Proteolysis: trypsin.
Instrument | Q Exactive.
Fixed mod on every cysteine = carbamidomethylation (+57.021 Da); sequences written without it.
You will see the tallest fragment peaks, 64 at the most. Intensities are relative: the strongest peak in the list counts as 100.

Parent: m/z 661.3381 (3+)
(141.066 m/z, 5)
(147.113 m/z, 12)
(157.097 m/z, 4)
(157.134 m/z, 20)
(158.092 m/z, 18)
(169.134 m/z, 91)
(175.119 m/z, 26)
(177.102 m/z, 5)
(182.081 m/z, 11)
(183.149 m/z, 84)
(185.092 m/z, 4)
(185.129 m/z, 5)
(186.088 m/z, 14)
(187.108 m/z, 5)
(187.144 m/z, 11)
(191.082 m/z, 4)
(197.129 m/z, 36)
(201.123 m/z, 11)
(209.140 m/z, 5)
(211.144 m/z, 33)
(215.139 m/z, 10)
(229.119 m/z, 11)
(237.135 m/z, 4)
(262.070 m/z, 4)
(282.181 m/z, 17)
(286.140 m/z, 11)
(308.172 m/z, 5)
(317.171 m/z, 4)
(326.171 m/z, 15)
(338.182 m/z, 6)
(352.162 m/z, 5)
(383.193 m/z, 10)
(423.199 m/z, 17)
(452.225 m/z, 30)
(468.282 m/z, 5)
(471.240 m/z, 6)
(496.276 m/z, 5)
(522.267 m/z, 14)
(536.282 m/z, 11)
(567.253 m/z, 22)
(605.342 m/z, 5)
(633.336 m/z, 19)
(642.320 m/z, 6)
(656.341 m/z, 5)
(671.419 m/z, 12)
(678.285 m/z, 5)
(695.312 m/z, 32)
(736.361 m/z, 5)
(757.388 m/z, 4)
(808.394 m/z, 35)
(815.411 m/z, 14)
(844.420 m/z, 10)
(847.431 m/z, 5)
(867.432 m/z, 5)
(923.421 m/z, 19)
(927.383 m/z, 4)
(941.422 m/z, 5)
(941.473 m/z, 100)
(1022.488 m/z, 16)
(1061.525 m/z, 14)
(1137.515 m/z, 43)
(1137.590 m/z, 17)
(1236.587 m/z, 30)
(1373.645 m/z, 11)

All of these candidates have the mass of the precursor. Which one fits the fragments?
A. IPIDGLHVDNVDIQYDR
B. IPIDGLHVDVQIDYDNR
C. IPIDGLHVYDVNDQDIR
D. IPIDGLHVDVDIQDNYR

D; IPIDGLHVDVDIQDNYR. The number of matched b and y ions is 7 for A, 10 for B, 6 for C and 13 for D.

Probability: 99%
What each peak is: {"a(2)": 183.149, "y(9)": 1137.515, "y(6)": 808.394, "b(2)": 211.144, "y(5)": 695.312, "y(3)": 452.225, "y(10)": 1236.587, "y(1)": 175.119, "y(4)": 567.253, "int PIDGLH": 633.336, "y(7)": 923.421, "y(1)-NH3": 158.092, "int DGLH": 423.199, "y(8)": 1022.488, "int PID": 326.171, "int ID": 229.119, "int IDG": 286.140, "int ID-CO": 201.123, "y(11)": 1373.645, "int PIDG": 383.193, "y(2)": 338.182, "int GLH": 308.172, "int HV-CO": 209.140, "b(5)": 496.276, "int HVD": 352.162, "a(5)": 468.282, "y(5)-NH3": 678.285, "b(14)-NH3++": 757.388, "int HV": 237.135}